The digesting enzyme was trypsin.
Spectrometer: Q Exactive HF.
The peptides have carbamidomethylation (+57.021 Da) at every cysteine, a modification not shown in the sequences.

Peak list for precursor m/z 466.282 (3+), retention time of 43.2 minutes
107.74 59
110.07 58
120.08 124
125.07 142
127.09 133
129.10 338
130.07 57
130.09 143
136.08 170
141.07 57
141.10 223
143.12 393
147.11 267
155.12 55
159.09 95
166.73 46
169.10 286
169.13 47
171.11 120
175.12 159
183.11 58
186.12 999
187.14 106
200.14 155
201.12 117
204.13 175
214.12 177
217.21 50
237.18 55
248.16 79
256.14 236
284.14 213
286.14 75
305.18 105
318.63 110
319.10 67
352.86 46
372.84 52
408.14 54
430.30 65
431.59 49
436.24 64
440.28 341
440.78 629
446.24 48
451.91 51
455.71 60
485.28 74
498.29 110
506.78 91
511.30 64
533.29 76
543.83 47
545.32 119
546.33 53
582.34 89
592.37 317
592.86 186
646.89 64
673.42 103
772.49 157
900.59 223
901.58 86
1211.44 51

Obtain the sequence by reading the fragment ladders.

With m/z 466.282 and charge 3+, the precursor has a neutral mass of 1395.824 Da.

Here is the y series, read from the C-terminus and starting from water plus a proton (19.018):
y1 147.11: +128.09 = K
y2 204.13: +57.02 = G
y4 430.30: +226.17 = maybe L/I + L/I
y5 545.32: +115.02 = D
y6 673.42: +128.10 = K
y7 772.49: +99.07 = V
y8 900.59: +128.10 = K
From the last y ion up to MH+: 496.24 = an unassigned stretch

Combined: [gap 496.24]KVKD[gap 226.17]GK. These steps give only the mass of each gap.

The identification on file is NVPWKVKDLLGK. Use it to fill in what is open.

NVPW weighs 496.243, for the gap of 496.24.
LL weighs 226.168, for the gap of 226.17.
Total: 1395.824 Da calculated, 1395.824 Da from the precursor.

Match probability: 0.99
Matched peaks: 147.11 y1 | 204.13 y2 | 430.30 y4 | 545.32 y5 | 673.42 y6 | 772.49 y7 | 900.59 y8 | 543.83 y9++ | 592.37 y10++ | 214.12 b2 | 129.10 y1-H2O | 130.09 y1-NH3 | 186.12 a2 | 511.30 VPWK internal | 159.09 W immonium